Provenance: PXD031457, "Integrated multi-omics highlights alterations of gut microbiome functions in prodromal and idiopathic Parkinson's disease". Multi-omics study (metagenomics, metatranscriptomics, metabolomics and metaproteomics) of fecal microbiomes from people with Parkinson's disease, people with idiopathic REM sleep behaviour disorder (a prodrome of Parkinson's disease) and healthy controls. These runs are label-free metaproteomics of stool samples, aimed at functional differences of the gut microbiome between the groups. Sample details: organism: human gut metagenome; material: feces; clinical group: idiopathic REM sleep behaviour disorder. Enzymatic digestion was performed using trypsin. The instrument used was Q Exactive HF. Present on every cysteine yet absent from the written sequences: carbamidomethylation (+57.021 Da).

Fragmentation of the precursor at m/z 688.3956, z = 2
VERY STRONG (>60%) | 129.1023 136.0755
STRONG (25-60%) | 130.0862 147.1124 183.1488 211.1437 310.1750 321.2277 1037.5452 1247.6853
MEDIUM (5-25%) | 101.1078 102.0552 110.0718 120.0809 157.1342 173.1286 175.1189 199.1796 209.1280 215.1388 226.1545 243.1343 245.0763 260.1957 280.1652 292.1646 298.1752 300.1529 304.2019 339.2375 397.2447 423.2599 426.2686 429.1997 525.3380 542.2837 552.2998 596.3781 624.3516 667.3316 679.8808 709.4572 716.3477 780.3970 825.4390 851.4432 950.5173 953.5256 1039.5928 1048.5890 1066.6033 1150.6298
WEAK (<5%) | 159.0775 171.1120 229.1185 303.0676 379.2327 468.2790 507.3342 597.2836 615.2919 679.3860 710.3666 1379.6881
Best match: KPLSVAIDELYK (near certain, 99%)
Modifications: none; Molecular formula: C64H106N14O19; Intensity explained: 85%; Order not fixed by the main ion series: none
Matched peaks:
101.1078 → a1
102.0552 → imm. E
129.1023 → y1-H2O
130.0862 → y1-NH3
136.0755 → imm. Y
147.1124 → y1
171.1120 → VA internal
183.1488 → PL-CO internal
209.1280 → b2-NH3
211.1437 → PL internal
215.1388 → EL-CO internal
226.1545 → b2
229.1185 → ID internal
243.1343 → EL internal
245.0763 → DE internal
280.1652 → PLS-H2O internal
292.1646 → y2-H2O
298.1752 → PLS internal
300.1529 → AID internal
310.1750 → y2
321.2277 → b3-H2O
339.2375 → b3
397.2447 → PLSV internal
423.2599 → y3
426.2686 → b4
429.1997 → AIDE internal
468.2790 → PLSVA internal
525.3380 → b5
552.2998 → y4
596.3781 → b6
624.3516 → y11^2+
667.3316 → y5
679.3860 → prec-H2O^2+
679.8808 → prec-NH3^2+
709.4572 → b7
851.4432 → y7
950.5173 → y8
953.5256 → b9
1037.5452 → y9
1066.6033 → b10
1150.6298 → y10
1247.6853 → y11